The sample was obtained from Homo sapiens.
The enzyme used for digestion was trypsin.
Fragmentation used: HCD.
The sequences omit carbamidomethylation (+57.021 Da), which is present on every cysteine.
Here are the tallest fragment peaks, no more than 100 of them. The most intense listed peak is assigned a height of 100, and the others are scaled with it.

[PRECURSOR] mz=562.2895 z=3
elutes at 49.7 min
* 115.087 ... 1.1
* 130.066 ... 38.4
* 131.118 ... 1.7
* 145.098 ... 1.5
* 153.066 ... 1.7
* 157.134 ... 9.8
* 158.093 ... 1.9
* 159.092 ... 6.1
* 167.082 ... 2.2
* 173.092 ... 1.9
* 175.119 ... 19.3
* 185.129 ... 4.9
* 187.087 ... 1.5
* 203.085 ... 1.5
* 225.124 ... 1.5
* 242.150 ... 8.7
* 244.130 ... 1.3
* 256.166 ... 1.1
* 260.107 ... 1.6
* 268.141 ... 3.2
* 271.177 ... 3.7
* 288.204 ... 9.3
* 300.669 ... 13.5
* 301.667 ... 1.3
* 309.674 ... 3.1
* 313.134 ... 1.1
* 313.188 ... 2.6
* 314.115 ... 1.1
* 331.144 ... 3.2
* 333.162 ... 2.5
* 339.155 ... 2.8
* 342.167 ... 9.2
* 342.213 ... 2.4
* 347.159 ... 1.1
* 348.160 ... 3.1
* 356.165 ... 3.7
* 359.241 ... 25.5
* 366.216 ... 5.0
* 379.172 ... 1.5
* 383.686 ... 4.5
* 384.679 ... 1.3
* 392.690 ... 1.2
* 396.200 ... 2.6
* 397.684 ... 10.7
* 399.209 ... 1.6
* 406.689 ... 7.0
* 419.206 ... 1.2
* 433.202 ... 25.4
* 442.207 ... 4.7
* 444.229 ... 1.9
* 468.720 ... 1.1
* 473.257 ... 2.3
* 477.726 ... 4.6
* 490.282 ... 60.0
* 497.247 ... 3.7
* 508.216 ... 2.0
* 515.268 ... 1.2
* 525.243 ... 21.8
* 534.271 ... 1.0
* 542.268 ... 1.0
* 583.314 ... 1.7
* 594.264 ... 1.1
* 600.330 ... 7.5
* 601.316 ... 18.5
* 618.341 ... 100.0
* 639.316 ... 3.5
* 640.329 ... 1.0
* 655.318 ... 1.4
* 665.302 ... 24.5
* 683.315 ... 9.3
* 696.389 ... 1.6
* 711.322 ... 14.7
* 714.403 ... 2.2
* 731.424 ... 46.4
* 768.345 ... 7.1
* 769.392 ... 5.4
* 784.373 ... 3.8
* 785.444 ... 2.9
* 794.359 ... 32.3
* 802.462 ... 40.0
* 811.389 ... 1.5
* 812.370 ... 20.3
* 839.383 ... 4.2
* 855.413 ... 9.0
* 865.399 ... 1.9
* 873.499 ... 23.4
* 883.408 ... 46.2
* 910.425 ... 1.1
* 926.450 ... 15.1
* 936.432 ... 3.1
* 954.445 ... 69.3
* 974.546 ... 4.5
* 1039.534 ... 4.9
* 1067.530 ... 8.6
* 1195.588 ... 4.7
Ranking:
#1 [Gln->pyro-Glu]-QRQEWTAAIQMAIR (very strong, 99%)
Modifications: cyclisation to pyroglutamate on the N-terminus | Precursor mass error: -2.9 ppm | Bonds covered: 12 of 13 | Protein match: Differentially expressed in FDCP 6 homolog (DEF6, Q9H4E7) | Position in protein: 299-312 | Measured neutral mass: 1683.847 Da
Annotated peaks:
175.12  y1 +R
288.20  y2 +I
359.24  y3 +A
490.28  y4 +M
618.34  y5 +Q
309.67  y5(2+)
731.42  y6 +I
366.22  y6(2+)
802.46  y7 +A
873.50  y8 +A
974.55  y9 +T
268.14  b2 +[Gln->pyro-Glu]-QR
396.20  b3 +Q
525.24  b4 +E
711.32  b5 +W
356.17  b5(2+)
812.37  b6 +T
406.69  b6(2+)
883.41  b7 +A
442.21  b7(2+)
954.45  b8 +A
477.73  b8(2+)
1067.53  b9 +I
534.27  b9(2+)
1195.59  b10 +Q
158.09  y1-17
271.18  y2-17
342.21  y3-17
473.26  y4-17
601.32  y5-17
714.40  y6-17
379.17  b3-17
508.22  b4-17
347.16  b5-18(2+)
794.36  b6-18
397.68  b6-18(2+)
865.40  b7-18
433.20  b7-18(2+)
936.43  b8-18
468.72  b8-18(2+)
497.25  a4
784.37  a6
855.41  a7
926.45  a8
1039.53  a9
145.10  int(TA-28)
157.13  int(AI-28)
173.09  int(TA)
185.13  int(AI)
203.09  int(MA)
242.15  int(IQ)
244.13  int(TAA)
256.17  int(AAI)
260.11  int(QM)
313.19  int(AIQ)
331.14  int(QMA)
444.23  int(AIQM)
159.09  imm(W)